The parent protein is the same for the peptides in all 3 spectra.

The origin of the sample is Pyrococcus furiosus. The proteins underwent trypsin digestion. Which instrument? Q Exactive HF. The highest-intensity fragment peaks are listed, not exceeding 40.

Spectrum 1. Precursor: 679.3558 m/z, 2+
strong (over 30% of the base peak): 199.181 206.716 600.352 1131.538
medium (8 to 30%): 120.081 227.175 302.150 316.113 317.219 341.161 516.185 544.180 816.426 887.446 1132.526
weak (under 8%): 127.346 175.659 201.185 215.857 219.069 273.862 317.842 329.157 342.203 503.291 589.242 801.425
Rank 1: IIDEATDPWGIK, probability 0.99
Interpreted peaks: 317.219 y3, 503.291 y4, 600.352 y5, 816.426 y7, 1131.538 y10, 227.175 b2, 342.203 b3, 199.181 a2, 316.113 internal DEA, 341.161 internal PWG

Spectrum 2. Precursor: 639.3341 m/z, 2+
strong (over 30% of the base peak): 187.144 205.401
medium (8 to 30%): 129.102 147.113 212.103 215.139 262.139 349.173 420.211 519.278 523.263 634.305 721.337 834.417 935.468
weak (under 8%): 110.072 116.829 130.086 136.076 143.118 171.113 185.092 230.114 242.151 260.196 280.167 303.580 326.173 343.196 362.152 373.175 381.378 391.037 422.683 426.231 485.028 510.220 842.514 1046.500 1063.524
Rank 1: TLQTISDVASDK, probability 0.99
Interpreted peaks: 147.113 y1, 262.139 y2, 349.173 y3, 420.211 y4, 519.278 y5, 634.305 y6, 721.337 y7, 834.417 y8, 935.468 y9, 1063.524 y10, 215.139 b2, 343.196 b3, 129.102 y1-H2O, 130.086 y1-NH3, 1046.500 y10-NH3, 523.263 y10-H2O^2+, 326.173 b3-NH3, 426.231 b4-H2O, 187.144 a2, 143.118 internal VA-CO, 171.113 internal VA, 212.103 internal QT-H2O, 230.114 internal QT, 242.151 internal LQ, 373.175 internal SDVA

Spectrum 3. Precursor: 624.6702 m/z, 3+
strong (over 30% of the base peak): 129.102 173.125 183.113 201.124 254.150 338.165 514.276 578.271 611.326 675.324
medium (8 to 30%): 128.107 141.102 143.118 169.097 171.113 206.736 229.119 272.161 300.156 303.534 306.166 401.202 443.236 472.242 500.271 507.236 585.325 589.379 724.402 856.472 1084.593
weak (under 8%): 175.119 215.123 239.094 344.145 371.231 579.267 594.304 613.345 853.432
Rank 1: VTAVEIKDVELPAGM(ox)QR, probability 0.99
Interpreted peaks: 175.119 y1, 507.236 y4, 578.271 y5, 675.324 y6, 338.165 y6^2+, 201.124 b2, 272.161 b3, 371.231 b4, 500.271 b5, 856.472 b8, 1084.593 b10, 443.236 y4-CH4SO, 514.276 y5-CH4SO, 611.326 y6-CH4SO, 306.166 y6-CH4SO^2+, 183.113 b2-H2O, 254.150 b3-H2O, 141.102 internal PA-CO, 143.118 internal AV-CO, 169.097 internal PA, 171.113 internal AV, 229.119 internal VE, 300.156 internal AVE, 344.145 internal DVE, 401.202 internal TAVE, 472.242 internal KDVE

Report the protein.
Prokaryotic stomatin (PF1534, Q8U0Q1).

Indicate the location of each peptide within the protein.
IIDEATDPWGIK (146-157), VTAVEIKDVELPAGMQR (158-174), TLQTISDVASDK (221-232).

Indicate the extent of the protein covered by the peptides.
Coverage: 41 of 269 residues, 15%.